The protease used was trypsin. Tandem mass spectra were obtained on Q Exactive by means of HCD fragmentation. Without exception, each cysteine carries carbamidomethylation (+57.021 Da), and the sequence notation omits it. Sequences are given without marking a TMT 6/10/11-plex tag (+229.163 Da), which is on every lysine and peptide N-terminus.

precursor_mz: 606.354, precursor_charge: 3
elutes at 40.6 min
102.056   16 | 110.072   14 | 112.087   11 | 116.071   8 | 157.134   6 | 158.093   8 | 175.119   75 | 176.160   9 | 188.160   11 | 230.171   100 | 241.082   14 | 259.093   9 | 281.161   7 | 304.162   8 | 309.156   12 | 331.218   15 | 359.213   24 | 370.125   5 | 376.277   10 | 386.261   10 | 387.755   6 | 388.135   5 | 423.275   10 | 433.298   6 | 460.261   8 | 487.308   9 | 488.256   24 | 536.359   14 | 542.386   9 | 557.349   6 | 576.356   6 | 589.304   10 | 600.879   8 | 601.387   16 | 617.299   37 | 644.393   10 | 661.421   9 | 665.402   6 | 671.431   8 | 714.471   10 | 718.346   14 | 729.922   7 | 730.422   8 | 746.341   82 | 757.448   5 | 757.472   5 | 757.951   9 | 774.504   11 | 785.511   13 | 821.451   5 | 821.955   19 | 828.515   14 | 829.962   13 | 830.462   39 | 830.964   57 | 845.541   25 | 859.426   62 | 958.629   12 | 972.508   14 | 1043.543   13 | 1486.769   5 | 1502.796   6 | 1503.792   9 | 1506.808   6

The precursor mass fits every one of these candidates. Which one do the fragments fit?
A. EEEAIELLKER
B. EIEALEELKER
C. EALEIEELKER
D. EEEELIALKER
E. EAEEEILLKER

Selected: D, EEEELIALKER. Matched b and y ions: 15 for A, 11 for B, 11 for C, 20 for D and 11 for E.

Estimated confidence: 99%
Fragment assignments: 102.056 imm E | 112.087 imm R-NH3 | 158.093 y1-NH3 | 175.119 y1 | 230.171 tag ion | 241.082 internal EE-H2O | 259.093 internal EE | 304.162 y2 | 359.213 b1 | 370.125 internal EEE-H2O | 387.755 y4(2+) | 388.135 internal EEE | 423.275 y5(2+) | 460.261 a2 | 487.308 internal KE | 488.256 b2 | 536.359 y7(2+) | 542.386 internal ALK | 589.304 a3 | 600.879 y8(2+) | 617.299 b3 | 644.393 y3-NH3 | 661.421 y3 | 665.402 y9(2+) | 671.431 internal ALKE | 718.346 a4 | 729.922 y10(2+) | 730.422 y10(2+) iso1 | 746.341 b4 | 757.448 b9(2+) | 757.472 y4-NH3 | 757.951 b9(2+) iso1 | 774.504 y4 | 828.515 y5-NH3 | 845.541 y5 | 859.426 b5 | 958.629 y6 | 972.508 b6 | 1043.543 b7